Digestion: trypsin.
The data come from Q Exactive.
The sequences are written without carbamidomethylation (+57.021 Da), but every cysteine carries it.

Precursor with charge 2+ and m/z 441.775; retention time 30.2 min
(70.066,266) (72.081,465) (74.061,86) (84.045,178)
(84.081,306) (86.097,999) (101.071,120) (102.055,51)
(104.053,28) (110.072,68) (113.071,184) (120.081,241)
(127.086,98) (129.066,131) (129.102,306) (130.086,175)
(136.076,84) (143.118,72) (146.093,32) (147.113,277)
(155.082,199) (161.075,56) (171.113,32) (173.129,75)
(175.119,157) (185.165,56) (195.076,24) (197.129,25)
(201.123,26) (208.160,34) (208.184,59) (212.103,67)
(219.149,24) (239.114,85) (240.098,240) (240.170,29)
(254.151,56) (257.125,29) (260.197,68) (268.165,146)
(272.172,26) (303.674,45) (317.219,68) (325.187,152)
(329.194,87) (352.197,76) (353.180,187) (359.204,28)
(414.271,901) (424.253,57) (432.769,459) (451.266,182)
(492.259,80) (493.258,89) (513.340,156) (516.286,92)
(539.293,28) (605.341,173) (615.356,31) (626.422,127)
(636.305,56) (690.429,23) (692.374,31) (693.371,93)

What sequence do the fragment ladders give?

The precursor appears at m/z 441.775 with charge 2+; its neutral mass is 881.535 Da.

We read the y series from the C-terminus, starting from water plus a proton (19.018):
y1 147.113: +128.095 = K
y2 260.197: +113.084 = L/I
y3 317.219: +57.022 = G
y4 414.271: +97.052 = P
y5 513.340: +99.069 = V
y6 626.422: +113.082 = L/I
Difference between MH+ and the last y ion: 256.12 = a gap consistent with Q + Q

These steps get as far as (256.12 Da)LVPGLK, leaving the gaps open. Any L could be I.

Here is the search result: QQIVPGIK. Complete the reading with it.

QQ weighs 256.117, for the gap of 256.12.
Its calculated mass is 881.533 Da, and the precursor gives 881.535.

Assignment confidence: high, 99%
Assigned peaks: 86.097 = immonium L/I, 414.271 = y4, 72.081 = immonium V, 432.769 = prec-H2O++, 84.081 = immonium K-NH3, 129.102 = y1-H2O, 147.113 = y1, 70.066 = immonium P, 240.098 = b2-NH3, 155.082 = internal PG, 353.180 = b3-NH3, 451.266 = b4-H2O, 84.045 = immonium Q-NH3, 130.086 = y1-NH3, 605.341 = b6-H2O, 513.340 = y5, 268.165 = internal PGI, 626.422 = y6, 101.071 = a1, 127.086 = internal PG-CO, 239.114 = b2-H2O, 352.197 = b3-H2O, 143.118 = internal GI-CO, 260.197 = y2, 317.219 = y3, 254.151 = internal VPG, 171.113 = internal GI, 257.125 = b2, 197.129 = internal VP